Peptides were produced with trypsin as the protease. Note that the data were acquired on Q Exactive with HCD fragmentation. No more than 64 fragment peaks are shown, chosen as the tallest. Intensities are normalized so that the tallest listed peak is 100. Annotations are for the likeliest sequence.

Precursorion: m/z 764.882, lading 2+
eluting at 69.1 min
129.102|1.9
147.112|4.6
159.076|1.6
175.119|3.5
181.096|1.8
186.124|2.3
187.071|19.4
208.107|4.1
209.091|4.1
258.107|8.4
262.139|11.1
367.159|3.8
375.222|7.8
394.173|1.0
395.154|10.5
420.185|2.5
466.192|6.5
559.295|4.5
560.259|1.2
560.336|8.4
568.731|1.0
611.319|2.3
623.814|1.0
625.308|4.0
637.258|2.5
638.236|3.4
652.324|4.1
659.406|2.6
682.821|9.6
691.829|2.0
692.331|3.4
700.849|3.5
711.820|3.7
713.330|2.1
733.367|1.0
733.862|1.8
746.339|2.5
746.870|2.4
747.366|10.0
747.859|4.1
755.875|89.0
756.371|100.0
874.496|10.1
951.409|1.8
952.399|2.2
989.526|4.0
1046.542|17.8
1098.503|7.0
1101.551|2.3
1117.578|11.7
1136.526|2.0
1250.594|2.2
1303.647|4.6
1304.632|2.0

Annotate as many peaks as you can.
147.112: y1, 262.139: y2, 375.222: y3, 560.336: y4, 659.406: y5, 874.496: y7, 989.526: y8, 1046.542: y9, 1117.578: y10, 559.295: y10²⁺, 623.814: y11²⁺, 1303.647: y12, 652.324: y12²⁺, 700.849: y13²⁺, 691.829: b13²⁺, 129.102: y1-H2O, 692.331: y13-NH3²⁺, 208.107: b2-H2O, 209.091: b2-NH3, 394.173: b4-H2O, 395.154: b4-NH3, 466.192: b5-NH3, 637.258: b7-H2O, 638.236: b7-NH3, 951.409: b10-H2O, 952.399: b10-NH3, 1136.526: b11-H2O, 1250.594: b12-NH3, 625.308: b12-H2O²⁺, 682.821: b13-H2O²⁺, 755.875: parent-H2O²⁺, 756.371: parent-NH3²⁺, 159.076: int GE-CO, 187.071: int GE, 258.107: int GEA

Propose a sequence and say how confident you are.
- QPGEAGDSQVK(cam)IDK | 90%

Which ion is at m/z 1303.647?
The ion y12 accounts for m/z 1303.647: the last 12 residues (GEAGDSQVKIDK), charge 1+.